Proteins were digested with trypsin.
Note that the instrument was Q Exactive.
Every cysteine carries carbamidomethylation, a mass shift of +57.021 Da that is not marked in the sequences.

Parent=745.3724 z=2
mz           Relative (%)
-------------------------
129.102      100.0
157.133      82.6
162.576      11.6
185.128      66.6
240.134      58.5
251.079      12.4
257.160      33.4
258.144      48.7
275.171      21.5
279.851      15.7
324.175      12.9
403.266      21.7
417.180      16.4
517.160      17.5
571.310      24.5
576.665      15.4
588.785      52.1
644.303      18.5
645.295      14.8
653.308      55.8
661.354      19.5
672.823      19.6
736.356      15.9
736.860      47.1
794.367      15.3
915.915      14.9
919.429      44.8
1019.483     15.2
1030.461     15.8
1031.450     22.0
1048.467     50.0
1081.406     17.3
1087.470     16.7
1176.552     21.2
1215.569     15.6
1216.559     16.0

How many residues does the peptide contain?
It has 12 residues.

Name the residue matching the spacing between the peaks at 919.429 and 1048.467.
The spacing comes out at 129.038. That corresponds to glutamate (E), residue mass 129.043.

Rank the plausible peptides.
ALEKEEEEEKQK [0.99]

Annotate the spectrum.
y1-H2O 129.102
a2 157.133
b2 185.128
y10++ 653.308
y9++ 588.785
y8 1048.467
y2-NH3 258.144
precursor-NH3++ 736.860
y7 919.429
y2-H2O 257.160
b5 571.310
y8-NH3 1031.450
y3 403.266
y2 275.171
y9 1176.552
y5 661.354
y10-H2O++ 644.303
b9 1087.470
precursor-H2O++ 736.356
y8-H2O 1030.461
b10 1215.569

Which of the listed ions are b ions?
b2, b5, b9 and b10.

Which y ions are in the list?
y2, y3, y5, y7, y8, y9 and y10.